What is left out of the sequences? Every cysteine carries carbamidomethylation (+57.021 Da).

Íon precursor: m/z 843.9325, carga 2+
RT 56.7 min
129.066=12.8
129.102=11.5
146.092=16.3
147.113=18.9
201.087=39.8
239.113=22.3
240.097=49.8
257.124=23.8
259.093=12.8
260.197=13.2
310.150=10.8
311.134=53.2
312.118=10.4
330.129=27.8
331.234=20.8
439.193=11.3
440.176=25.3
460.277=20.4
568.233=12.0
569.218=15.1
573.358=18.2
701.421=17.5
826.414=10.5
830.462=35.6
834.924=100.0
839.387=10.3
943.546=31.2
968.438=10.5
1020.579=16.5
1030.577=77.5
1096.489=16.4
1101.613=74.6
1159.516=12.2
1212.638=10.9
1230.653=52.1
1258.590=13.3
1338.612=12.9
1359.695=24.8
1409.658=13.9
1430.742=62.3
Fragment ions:
147.113  y1
260.197  y2
331.234  y3
460.277  y4
573.358  y5
701.421  y6
830.462  y7
943.546  y8
1030.577  y9
1101.613  y10
1230.653  y11
1359.695  y12
1430.742  y13
257.124  b2
129.102  y1-H2O
1212.638  y11-H2O
239.113  b2-H2O
240.097  b2-NH3
310.150  b3-H2O
311.134  b3-NH3
439.193  b4-H2O
440.176  b4-NH3
568.233  b5-H2O
569.218  b5-NH3
839.387  b8-H2O
968.438  b9-H2O
1096.489  b10-H2O
1338.612  b12-H2O
1409.658  b13-H2O
834.924  precursor-H2O^2
201.087  internal AE
259.093  internal EE
312.118  internal AEE-H2O
330.129  internal AEE
Best candidate: QQAEEASLEQLEALK - confident
PTMs: none
Calculated mass: 1685.8472 Da
Share of listed intensity explained: 92%
Cleavages seen: 13 of 14
Source protein: Uncharacterized protein (SMACR_03465, A0A8S8ZXP4)
Taxon: Sordaria macrospora
Neutral mass: 1685.850 Da
Stretches of unproven order: none

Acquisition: Source species: Sordaria macrospora. Sample details: strain: R19027 (wild type); genotype: wild type; genome: PRJNA391581; material: mycelium; time: 7 days; medium: BMM liquid medium; method: trypsin digestion, pH 8. Peptides were produced with trypsin as the protease.